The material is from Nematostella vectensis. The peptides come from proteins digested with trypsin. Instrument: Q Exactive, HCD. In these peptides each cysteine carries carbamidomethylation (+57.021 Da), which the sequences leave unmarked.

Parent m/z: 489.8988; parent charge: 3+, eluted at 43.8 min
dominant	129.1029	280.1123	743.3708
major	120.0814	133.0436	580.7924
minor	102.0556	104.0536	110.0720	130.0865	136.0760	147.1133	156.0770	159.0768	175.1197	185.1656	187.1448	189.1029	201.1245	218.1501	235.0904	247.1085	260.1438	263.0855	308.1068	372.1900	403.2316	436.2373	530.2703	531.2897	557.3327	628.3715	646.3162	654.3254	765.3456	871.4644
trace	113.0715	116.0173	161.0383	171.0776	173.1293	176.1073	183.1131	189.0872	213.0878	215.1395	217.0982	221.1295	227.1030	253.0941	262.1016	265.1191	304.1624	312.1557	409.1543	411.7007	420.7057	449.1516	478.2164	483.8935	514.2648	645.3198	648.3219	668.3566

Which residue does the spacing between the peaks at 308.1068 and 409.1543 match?
The gap is 101.0475, which matches threonine (T), residue mass 101.0477.

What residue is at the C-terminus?
That is arginine (R).

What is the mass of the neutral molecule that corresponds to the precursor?
Result 1466.675 Da; calc: (m/z − 1.00728) × 3.

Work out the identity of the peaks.
175.1197 -> y1 +R | 304.1624 -> y2 +E | 403.2316 -> y3 +V | 531.2897 -> y4 +Q | 646.3162 -> y5 +D | 743.3708 -> y6 +P | 372.1900 -> y6^2 | 871.4644 -> y7 +K | 436.2373 -> y7^2 | 530.2703 -> y9^2 +GM | 580.7924 -> y10^2 +T | 654.3254 -> y11^2 +F | 308.1068 -> b2 +CF | 409.1543 -> b3 +T | 514.2648 -> y4-17 | 645.3198 -> y11-18^2 | 133.0436 -> a1 | 280.1123 -> a2 | 483.8935 -> p-18^3 | 159.0768 -> internal-TG | 213.0878 -> internal-PD | 260.1438 -> internal-MK | 102.0556 -> Imm-E | 104.0536 -> Imm-M | 120.0814 -> Imm-F

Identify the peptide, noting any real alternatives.
- CFTGMKPDQVER, 99%

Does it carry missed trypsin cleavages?
No site was missed.